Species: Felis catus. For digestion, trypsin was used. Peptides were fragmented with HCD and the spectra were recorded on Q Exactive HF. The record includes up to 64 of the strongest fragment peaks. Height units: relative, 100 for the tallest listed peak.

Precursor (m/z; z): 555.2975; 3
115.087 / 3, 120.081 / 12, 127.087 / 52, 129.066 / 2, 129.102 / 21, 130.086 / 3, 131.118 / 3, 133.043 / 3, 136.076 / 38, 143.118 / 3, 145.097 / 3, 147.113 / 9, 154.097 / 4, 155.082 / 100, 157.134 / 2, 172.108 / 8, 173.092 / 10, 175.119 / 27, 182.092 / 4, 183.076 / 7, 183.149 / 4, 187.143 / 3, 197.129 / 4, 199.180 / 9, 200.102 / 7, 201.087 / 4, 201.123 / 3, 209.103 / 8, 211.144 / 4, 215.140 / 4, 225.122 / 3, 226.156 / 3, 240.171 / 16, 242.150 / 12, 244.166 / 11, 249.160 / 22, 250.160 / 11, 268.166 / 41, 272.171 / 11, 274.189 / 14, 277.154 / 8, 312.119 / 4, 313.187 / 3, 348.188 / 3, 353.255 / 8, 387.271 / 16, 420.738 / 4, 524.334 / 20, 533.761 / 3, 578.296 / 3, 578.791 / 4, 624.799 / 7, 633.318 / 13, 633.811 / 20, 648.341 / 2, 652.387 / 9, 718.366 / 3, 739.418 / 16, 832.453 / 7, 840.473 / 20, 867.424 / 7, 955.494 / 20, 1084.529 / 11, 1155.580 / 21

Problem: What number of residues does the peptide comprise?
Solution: 15 residues in total.

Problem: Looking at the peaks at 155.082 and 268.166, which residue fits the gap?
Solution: The residue mass of leucine or isoleucine (L/I) is 113.084, which matches the gap of 113.084.

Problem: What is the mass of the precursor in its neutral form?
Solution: 1662.871 Da, calculated as (m/z − 1.00728) × 3.

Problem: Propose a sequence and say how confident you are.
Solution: GPLIQAEDTSQHLVR, 0.99

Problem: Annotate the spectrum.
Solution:
| m/z | ion |
|---|---|
| 155.082 | b2 |
| 127.087 | a2 |
| 268.166 | b3 |
| 175.119 | y1 |
| 1155.580 | y10 |
| 840.473 | y7 |
| 955.494 | y8 |
| 633.811 | y11-NH3²⁺ |
| 524.334 | y4 |
| 240.171 | a3 |
| 739.418 | y6 |
| 387.271 | y3 |
| 274.189 | y2 |
| 633.318 | y11-H2O²⁺ |
| 242.150 | int IQ |
| 1084.529 | y9 |
| 173.092 | int AE-CO |
| 652.387 | y5 |
| 172.108 | int QA-CO |
| 200.102 | int QA |
| 183.076 | int AE-H2O |
| 183.149 | int PL-CO |
| 211.144 | int PL |
| 201.087 | int AE |
| 420.738 | y7²⁺ |
| 533.761 | y9-H2O²⁺ |
| 313.187 | int IQA |
| 578.296 | y10²⁺ |

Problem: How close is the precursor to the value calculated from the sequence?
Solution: The theoretical value, m/z 555.2969, yields a relative error of +1.0 ppm.